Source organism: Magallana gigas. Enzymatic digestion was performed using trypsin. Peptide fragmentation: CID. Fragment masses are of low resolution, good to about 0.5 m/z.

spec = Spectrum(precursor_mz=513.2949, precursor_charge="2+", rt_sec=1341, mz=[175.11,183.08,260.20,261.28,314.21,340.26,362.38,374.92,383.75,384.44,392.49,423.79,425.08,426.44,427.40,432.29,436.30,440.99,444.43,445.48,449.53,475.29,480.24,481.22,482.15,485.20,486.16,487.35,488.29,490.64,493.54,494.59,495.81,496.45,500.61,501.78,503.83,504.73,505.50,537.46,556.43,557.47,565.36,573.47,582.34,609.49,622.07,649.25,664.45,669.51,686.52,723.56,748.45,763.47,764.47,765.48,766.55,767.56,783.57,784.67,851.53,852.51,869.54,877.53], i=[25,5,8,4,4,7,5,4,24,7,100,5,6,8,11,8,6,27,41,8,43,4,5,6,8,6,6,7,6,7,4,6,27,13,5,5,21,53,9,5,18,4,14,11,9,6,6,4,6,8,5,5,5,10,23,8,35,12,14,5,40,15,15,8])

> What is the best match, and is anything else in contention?
- GANPIEIRR - 99%

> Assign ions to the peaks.
y1 175.11
y2-17 314.21
b4 340.26
y6(2+) 392.49
y3-18 or b8(2+) 426.44
y3-17 427.40
b5-17 436.30
y3 444.43
y3 13C 445.48
y7(2+) 449.53
precursor-18(2+) 504.73
y4-17 556.43
y4-17 13C 557.47
b6-17 565.36
y4 573.47
b6 582.34
y5-17 669.51
y5 686.52
y6-17 766.55
y6-17 13C 767.56
y6 783.57
y6 13C 784.67
b8 851.53
b8 13C 852.51

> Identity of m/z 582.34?
That peak, m/z 582.34, is b6: the first 6 residues (GANPIE), charge 1+.

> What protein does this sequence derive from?
Heat shock protein 60 (A0A8W8MC43), residues 131 to 139 (not unique: other genes encoding it, 2).